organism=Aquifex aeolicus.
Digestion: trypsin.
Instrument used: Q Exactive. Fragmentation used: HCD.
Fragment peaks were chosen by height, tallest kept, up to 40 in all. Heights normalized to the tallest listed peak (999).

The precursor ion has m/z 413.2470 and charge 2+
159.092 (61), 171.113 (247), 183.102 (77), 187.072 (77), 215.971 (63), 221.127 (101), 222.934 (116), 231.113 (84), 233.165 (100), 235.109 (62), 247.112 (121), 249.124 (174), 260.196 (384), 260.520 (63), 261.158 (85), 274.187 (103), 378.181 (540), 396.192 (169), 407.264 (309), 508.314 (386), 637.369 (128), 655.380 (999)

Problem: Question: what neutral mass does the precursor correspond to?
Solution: 824.479 Da, obtained as 2 × (m/z − 1.00728).

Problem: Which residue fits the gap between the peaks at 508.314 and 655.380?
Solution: The match is phenylalanine (F): gap 147.066, residue mass 147.068.

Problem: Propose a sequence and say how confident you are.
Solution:
* GLFTFLK (high)

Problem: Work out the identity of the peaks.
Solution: y_2 260.20 | y_3 407.26 | y_4 508.31 | y_5 655.38 | b_2 171.11 | y_5-H2O 637.37 | int(FT-CO) 221.13 | int(FT-H2O) 231.11 | int(LF-CO) 233.17 | int(FT) 249.12 | int(LF) 261.16 | int(FTF-H2O) 378.18 | int(FTF) 396.19

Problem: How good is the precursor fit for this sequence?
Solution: The error is -0.2 ppm relative to the theoretical m/z of 413.2471.

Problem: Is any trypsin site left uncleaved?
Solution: There are none.

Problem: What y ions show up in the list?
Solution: y2, y3, y4 and y5.